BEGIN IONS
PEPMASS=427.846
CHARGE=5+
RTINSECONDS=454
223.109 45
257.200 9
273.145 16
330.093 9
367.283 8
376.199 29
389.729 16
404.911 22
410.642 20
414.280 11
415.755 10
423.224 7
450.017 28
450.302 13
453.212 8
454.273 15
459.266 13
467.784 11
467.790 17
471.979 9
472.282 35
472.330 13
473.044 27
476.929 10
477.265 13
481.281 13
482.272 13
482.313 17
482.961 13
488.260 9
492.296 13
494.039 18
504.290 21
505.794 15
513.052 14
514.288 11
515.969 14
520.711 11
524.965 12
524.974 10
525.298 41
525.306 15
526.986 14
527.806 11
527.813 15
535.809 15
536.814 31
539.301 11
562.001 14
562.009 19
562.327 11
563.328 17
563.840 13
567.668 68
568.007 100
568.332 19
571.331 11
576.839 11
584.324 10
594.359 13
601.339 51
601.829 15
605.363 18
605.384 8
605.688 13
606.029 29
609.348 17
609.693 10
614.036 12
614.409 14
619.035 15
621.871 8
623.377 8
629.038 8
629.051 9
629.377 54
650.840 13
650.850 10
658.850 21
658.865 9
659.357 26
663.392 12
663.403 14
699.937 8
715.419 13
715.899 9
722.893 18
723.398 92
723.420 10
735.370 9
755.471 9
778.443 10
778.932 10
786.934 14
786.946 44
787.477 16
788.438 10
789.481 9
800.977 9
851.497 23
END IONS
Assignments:
- y3 +SNR, 376.20
- y4 +K, 504.29
- y7^2 +RVA, 415.76
- y9^2 +LE, 536.81
- y10^2 +E, 601.34
- y11^2 +D, 658.85
- y12^2 +K, 722.89
- y12^3, 482.27
- y13^2 +K, 786.95
- y13^3, 524.97
- y14^3 +K, 567.67
- y15^3 +I, 605.36
- y16^3 +A, 629.04
- b5, 563.33
- y9-H2O^2, 527.81
- y13-NH3^2, 778.44
- b8-NH3^2, 459.27
- a2, 223.11
- y14^3 13C, 568.01
- y11^2 13C, 659.36
ID: SYAIKKKDELERVAKSNR
Confidence in the match: secure
Elemental formula: C92H159N29O29; Calculated monoisotopic mass: 2134.1859 Da; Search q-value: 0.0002; From protein: Small ribosomal subunit protein uS7 (Rps5, P97461); Organism: Mus musculus; Neutral mass: 2134.194 Da; Stretches of unproven order: S1-Y2, L10-E11, R12-A14, S16-R18

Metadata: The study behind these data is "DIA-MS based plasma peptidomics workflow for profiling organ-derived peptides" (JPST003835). The biological material was derived from Mus musculus. Sample details: material: liver; extract: endogenous peptide extract. The peptides were analyzed without enzymatic digestion. Instrument used: timsTOF HT.